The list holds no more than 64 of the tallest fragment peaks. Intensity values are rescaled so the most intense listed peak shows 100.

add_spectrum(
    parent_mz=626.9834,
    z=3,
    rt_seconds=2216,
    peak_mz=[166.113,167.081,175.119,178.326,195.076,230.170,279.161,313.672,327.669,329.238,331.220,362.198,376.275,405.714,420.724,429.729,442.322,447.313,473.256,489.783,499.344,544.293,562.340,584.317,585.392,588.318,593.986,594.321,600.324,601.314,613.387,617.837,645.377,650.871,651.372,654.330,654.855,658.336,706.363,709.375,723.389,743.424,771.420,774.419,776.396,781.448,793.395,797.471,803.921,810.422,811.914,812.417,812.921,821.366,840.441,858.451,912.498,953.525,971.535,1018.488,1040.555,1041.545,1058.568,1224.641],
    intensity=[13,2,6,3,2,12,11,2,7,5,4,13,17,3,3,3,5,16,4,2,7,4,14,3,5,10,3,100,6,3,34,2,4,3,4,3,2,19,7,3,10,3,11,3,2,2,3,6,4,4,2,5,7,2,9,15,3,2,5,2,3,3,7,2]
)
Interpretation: (tmt)-NEAGGLSLSPS(ph)PERR - 99%
Modifications: a TMT 6/10/11-plex tag on the N-terminus and phosphorylation on S11 | Precursor error: +4.5 ppm | Bond coverage: 11 of 14 | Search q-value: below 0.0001 | Order not fixed by the main ion series: N1-E2, P10-S11, P12-E13
Peak identities:
166.11	y2^2
175.12	y1
230.17	whole tag
279.16	y4^2
313.67	y5-H3PO4^2
331.22	y2
362.20	y6-H3PO4^2
405.71	y7-H3PO4^2
473.26	b2
544.29	b3
594.32	p-H3PO4^3
601.31	b4
654.86	y13-H3PO4^2
658.34	b5
723.39	y6-H3PO4
743.42	a6
771.42	b6
803.92	b14-H3PO4^2
810.42	y7-H3PO4
821.37	y6
840.44	b7-H2O
858.45	b7
953.53	b8-H2O
971.54	b8
1040.56	b9-H2O
1041.55	b9-NH3
1058.57	b9
1224.64	b11-H3PO4

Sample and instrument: The sample under study is from Mus musculus. Sample conditions: strain: C57BL/6J; material: quadriceps muscle; extract: TiO2 phosphopeptide enrichment (acetyl-lysine flow-through); sex: male; mixed groups: young, aged, aged + Corylin, pooled reference. Protein digestion was performed with trypsin. Spectra were acquired on Orbitrap Fusion Lumos.